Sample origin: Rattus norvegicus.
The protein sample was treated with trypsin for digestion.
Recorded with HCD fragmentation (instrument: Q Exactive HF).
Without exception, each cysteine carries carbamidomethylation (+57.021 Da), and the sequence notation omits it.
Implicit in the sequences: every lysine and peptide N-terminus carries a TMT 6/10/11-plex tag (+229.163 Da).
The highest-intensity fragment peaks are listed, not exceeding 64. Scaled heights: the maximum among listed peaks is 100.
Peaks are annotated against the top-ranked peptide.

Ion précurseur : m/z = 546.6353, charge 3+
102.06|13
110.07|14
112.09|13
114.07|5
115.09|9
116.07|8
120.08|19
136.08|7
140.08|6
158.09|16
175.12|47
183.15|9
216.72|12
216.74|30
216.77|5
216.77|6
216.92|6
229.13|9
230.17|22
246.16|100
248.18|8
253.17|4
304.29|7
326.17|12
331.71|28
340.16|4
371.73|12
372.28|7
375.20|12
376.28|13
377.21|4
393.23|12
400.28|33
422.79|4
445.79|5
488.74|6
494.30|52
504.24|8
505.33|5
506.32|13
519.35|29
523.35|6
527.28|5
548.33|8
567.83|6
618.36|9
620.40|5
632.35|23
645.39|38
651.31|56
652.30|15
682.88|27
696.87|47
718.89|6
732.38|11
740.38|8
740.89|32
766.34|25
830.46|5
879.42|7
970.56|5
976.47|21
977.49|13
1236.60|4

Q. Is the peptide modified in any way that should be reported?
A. No reportable modification.

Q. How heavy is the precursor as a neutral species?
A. It comes to 1636.884 Da, via (m/z − 1.00728) × 3.

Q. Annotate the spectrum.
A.
ion	m/z
Imm-E	102.06
Imm-R-NH3	112.09
Imm-F	120.08
Imm-Y	136.08
y1-NH3+	158.09
y1+	175.12
y2-NH3+	229.13
cleaved tag	230.17
y2+	246.16
int. PLD	326.17
b3++	331.71
b4-NH3++	371.73
y3+	375.20
b1+	393.23
y8++	488.74
b6++	494.30
y4+	504.24
b2+	506.32
b7++	567.83
b8++	632.35
b3-NH3+	645.39
y5+	651.31
b9++	696.87
b10++	732.38
y6+	766.34
y7+	879.42
b6-NH3+	970.56
y8+	976.47

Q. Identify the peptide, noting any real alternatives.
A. YLRPLDFEEAR
Confidence: 99%

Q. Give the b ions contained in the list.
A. b1, b2, b3, b6, b7, b8, b9 and b10.